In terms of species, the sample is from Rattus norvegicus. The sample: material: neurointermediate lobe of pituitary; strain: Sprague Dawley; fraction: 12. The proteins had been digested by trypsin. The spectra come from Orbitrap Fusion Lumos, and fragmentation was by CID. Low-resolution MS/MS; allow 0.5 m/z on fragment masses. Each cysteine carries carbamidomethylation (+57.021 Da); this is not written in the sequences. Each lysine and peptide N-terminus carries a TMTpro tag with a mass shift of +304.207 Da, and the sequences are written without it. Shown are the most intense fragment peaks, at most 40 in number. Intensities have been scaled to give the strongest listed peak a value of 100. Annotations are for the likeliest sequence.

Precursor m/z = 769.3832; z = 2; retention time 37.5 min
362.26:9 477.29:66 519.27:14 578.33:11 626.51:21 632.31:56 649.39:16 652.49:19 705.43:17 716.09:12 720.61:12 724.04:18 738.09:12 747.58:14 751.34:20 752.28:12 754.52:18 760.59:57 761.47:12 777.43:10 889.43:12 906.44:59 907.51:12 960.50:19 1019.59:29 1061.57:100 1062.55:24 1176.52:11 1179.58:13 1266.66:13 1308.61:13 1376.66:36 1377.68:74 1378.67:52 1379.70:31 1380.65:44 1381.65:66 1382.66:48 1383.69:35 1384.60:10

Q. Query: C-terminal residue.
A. That is arginine (R).

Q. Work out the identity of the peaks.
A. 519.27 y4; 632.31 y5 +I; 889.43 y7 +QE; 960.50 y8 +A; 1061.57 y9 +T; 1176.52 y10 +D; 362.26 b1 +G; 477.29 b2 +D; 578.33 b3 +T; 649.39 b4 +A; 777.43 b5 +Q; 906.44 b6 +E; 1019.59 b7 +I; 1179.58 b8 +C; 1266.66 b9 +S; 760.59 precursor-H2O²⁺; 907.51 b6 isotope; 1062.55 y9 isotope

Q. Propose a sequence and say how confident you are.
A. GDTAQEICSPR (99%)

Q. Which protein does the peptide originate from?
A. Nuclear pore complex protein Nup98-Nup96 (Nup98, P49793), residues 1019 to 1029.

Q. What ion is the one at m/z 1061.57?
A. The annotation at m/z 1061.57 is y9, which stands for the last 9 residues (TAQEICSPR), charge 1+.